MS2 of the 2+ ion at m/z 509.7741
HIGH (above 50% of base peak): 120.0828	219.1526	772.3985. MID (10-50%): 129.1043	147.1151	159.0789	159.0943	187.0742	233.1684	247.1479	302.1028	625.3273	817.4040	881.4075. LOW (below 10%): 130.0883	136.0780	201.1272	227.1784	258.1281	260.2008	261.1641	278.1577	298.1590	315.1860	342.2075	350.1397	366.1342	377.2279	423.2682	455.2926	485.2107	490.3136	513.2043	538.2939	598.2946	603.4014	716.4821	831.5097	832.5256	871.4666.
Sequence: FVFSDYLK - almost certain
Chemical formula: C51H71N9O13
Precursor error: +16.2 ppm
Intensity explained: 63%
Backbone bonds with an ion: 7 of 7
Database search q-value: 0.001
Organism: Brochothrix thermosphacta
Order not shown by the fragments: none
Identified fragments: 147.1151 [y1+], 260.2008 [y2+], 423.2682 [y3+], 538.2939 [y4+], 625.3273 [y5+], 772.3985 [y6+], 871.4666 [y7+], 247.1479 [b2+], 129.1043 [y1-H2O+], 130.0883 [y1-NH3+], 219.1526 [a2+], 350.1397 [internal-FSD], 366.1342 [internal-SDY], 513.2043 [internal-FSDY], 120.0828 [imm F], 136.0780 [imm Y]

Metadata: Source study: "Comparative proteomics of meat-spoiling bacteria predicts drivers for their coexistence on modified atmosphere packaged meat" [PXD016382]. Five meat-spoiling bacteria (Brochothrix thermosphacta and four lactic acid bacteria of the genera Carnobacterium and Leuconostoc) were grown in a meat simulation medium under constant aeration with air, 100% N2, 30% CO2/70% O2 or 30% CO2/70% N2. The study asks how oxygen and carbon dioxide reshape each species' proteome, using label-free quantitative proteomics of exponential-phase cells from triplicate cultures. Sample details: material: bacterial cells; medium: meat simulation medium; time: exponential growth phase. Protein digestion was performed with trypsin. Acquired on Q Exactive HF-X with HCD.